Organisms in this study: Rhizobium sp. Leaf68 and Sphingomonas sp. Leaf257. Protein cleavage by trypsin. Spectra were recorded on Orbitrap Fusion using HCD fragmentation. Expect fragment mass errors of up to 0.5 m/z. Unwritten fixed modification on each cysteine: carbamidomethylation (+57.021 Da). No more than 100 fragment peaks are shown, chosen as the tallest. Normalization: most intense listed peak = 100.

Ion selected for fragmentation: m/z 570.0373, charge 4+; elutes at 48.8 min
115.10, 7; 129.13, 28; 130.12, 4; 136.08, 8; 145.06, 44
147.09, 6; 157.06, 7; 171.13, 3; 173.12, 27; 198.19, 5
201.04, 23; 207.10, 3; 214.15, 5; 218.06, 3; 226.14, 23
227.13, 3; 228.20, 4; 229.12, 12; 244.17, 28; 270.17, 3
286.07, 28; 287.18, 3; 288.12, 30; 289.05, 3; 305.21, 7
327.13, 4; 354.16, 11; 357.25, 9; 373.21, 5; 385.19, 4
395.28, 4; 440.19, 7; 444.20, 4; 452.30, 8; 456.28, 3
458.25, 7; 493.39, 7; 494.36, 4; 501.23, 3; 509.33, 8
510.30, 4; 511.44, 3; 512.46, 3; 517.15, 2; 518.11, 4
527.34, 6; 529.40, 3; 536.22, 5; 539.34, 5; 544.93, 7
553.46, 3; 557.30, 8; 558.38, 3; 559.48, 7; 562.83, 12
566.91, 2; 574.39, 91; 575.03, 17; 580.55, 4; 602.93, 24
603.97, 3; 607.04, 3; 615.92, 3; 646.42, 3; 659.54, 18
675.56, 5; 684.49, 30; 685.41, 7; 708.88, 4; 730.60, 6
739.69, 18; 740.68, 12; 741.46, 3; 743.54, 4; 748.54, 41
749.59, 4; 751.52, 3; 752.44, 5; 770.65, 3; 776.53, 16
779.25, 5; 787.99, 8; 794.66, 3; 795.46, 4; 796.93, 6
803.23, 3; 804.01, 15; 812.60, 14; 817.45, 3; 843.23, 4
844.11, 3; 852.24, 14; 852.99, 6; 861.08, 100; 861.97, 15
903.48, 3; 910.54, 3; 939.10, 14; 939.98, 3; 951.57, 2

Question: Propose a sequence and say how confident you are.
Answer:
1. TADIGVPQQYSVDRTHGFSAK | very strong, 99%

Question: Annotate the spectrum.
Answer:
* 129.13 = y1-H2O
* 136.08 = imm(Y)
* 145.06 = a2
* 147.09 = y1
* 173.12 = b2
* 201.04 = y2-NH3 or b4²⁺
* 218.06 = y2
* 288.12 = b3
* 305.21 = y3
* 452.30 = y4
* 458.25 = b5
* 509.33 = y5
* 557.30 = b6
* 558.38 = b6 M+1
* 574.39 = y15³⁺
* 602.93 = y11²⁺
* 646.42 = y6
* 684.49 = y12²⁺
* 748.54 = y13²⁺
* 812.60 = y14²⁺
* 861.08 = y15²⁺
* 903.48 = y8
* 939.10 = y17²⁺